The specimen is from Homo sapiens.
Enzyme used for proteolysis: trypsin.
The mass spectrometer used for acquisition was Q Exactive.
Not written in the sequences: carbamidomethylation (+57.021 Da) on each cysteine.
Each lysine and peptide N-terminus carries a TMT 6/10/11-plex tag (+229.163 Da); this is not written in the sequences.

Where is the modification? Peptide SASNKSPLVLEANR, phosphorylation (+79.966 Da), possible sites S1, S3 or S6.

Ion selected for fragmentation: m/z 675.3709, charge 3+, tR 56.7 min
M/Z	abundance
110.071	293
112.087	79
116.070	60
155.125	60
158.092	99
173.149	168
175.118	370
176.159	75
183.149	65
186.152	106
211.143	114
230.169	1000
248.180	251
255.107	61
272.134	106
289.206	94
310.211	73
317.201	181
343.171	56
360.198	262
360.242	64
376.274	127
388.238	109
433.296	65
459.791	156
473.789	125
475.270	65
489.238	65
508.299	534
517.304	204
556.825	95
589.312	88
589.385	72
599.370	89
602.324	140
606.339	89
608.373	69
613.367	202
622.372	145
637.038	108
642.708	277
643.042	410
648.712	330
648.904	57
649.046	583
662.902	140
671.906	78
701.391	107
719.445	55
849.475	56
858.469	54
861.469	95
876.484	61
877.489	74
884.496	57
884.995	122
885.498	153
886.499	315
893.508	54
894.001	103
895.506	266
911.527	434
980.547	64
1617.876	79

It sits on S6: SASNKS[+79.9663]PLVLEANR. The ions b5++ at 473.789, b3 at 475.270 and b4 at 589.312 fit S6 and not S3. A modification at S6 accounts for b1 at 317.201, b2 at 388.238 and b5++ at 473.789, whereas one at S1 does not.

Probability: 99%
What each peak is: y1 = 175.118 | y3 = 360.198 | y4 = 489.238 | y5 = 602.324 | y6 = 701.391 | y8 = 911.527 | b1 = 317.201 | b2 = 388.238 | b3 = 475.270 | b4 = 589.312 | b5++ = 473.789 | y1-NH3 = 158.092 | y2-NH3 = 272.134 | y3-NH3 = 343.171 | y9-H3PO4 = 980.547 | b6-H3PO4++ = 508.299 | b7-H3PO4++ = 556.825 | b8-H3PO4++ = 613.367 | b9-H3PO4++ = 662.902 | b10-H3PO4++ = 719.445 | a1 = 289.206 | a2 = 360.242 | prec-H3PO4+++ = 642.708 | int. PLV = 310.211 | imm(R-NH3) = 112.087 | intact tag = 230.169 | prec-H3PO4+++ iso1 = 643.042